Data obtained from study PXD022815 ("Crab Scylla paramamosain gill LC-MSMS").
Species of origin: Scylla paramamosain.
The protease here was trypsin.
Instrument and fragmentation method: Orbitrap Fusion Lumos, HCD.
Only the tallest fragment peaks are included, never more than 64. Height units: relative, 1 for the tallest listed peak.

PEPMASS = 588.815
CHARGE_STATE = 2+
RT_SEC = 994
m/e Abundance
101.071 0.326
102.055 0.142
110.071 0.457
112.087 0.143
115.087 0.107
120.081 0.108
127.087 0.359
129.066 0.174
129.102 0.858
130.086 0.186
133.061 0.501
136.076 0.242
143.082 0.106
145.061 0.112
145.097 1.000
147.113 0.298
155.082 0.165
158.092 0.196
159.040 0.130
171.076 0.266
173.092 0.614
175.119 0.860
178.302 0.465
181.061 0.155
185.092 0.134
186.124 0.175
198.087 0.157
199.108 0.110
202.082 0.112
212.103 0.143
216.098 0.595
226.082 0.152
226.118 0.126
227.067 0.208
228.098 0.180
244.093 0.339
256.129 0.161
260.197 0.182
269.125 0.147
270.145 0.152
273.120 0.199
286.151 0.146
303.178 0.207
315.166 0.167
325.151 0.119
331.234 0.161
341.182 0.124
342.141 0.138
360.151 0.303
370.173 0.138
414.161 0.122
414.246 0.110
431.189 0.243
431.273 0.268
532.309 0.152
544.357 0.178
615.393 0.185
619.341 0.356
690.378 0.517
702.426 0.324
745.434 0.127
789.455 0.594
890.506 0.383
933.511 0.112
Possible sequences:
* TATNVASSNALK	99%
Modified residues: none; Elemental formula: C48H85N15O19; Calculated monoisotopic mass: 1175.6146 Da; Intensity explained: 33%; Bond coverage: 7 of 11; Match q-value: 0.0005; Order not shown by the fragments: T1-A2, T3-V5, S8-N9
Labelled peaks: 129.102 (y1-18); 130.086 (y1-17); 145.097 (a2); 147.113 (y1); 155.082 (b2-18); 173.092 (b2); 256.129 (b3-18); 260.197 (y2); 273.120 (int(SNA)); 315.166 (int(TNV)); 331.234 (y3); 360.151 (int(ASSN)); 370.173 (b4-18); 532.309 (y5); 619.341 (y6); 690.378 (y7)